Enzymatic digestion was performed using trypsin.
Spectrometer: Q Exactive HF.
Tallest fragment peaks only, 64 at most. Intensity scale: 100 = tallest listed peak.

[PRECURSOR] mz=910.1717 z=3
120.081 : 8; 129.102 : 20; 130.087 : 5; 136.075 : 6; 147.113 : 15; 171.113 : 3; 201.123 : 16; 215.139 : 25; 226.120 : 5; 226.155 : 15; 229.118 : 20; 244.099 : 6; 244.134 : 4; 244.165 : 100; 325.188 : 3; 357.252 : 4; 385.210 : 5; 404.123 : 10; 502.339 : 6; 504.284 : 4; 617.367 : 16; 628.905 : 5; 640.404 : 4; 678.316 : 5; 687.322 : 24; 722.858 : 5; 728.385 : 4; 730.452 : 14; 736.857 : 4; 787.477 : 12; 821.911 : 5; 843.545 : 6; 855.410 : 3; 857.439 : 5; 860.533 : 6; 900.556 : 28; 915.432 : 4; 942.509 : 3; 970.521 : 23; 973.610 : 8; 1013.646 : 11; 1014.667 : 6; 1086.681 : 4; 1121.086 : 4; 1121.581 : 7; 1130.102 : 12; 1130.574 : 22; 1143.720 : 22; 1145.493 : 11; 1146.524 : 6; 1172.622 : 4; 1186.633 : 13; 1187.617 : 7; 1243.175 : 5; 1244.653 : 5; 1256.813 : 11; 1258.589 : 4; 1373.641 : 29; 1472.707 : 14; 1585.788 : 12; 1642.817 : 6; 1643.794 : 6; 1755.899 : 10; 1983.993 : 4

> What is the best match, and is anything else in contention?
VETELREICQDVLNLLDKFLIPK
Est. probability: 0.99

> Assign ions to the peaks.
y2 = 244.165, b8 = 970.521, b2 = 229.118, y1-H2O = 129.102, a2 = 201.123, y1 = 147.113, y2-H2O = 226.155, b20++ = 1186.633, b19++ = 1130.102, b15 = 1755.899, imm. F = 120.081, y8 = 973.610, b19-NH3++ = 1121.581, b14 = 1642.817, y7 = 860.533, internal KFLI = 502.339, b7 = 857.439, b14++ = 821.911, y1-NH3 = 130.087, b21++ = 1243.175, y3 = 357.252, b17 = 1983.993, b19-H2O++ = 1121.086, internal LDKF = 504.284